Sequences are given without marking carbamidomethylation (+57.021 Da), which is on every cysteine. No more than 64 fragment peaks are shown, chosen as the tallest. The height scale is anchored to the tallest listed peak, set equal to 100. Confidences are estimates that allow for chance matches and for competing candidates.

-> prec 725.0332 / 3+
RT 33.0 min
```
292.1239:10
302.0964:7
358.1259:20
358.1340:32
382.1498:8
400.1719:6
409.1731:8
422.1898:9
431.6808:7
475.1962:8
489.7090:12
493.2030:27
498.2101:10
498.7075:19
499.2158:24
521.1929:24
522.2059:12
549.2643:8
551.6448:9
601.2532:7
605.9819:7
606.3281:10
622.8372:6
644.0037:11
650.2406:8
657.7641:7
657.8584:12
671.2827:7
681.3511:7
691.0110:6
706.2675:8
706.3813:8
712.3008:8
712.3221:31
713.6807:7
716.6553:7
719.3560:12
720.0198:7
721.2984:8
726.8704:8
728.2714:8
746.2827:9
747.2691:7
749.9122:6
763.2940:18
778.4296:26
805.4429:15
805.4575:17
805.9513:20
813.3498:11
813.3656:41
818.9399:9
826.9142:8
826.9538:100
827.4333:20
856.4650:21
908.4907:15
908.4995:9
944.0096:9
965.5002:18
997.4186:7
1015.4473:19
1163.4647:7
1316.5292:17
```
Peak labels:
856.4650 → y7
657.8584 → y11^2+
749.9122 → y13^2+
778.4296 → y14^2+
826.9538 → y15^2+
908.4907 → y16^2+
965.5002 → y17^2+
644.0037 → y17^3+
358.1340 → b3
521.1929 → b4
493.2030 → a4
719.3560 → precursor-17^3+
Peptide candidates: {"DQNYPGAIAIHHPNVAEK[Carbamyl]R": "less likely, 30%"}
Precursor neutral mass: 2172.078 Da

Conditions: Material from Candidatus Lokiarchaeum ossiferum was analysed. Conditions of this sample: material: formaldehyde-crosslinked cell lysate; treatment: anti-Lokiactin antibody pull-down; extract: immunoprecipitation, on-bead digest. The digest was prepared with trypsin. Instrument for these spectra: timsTOF HT.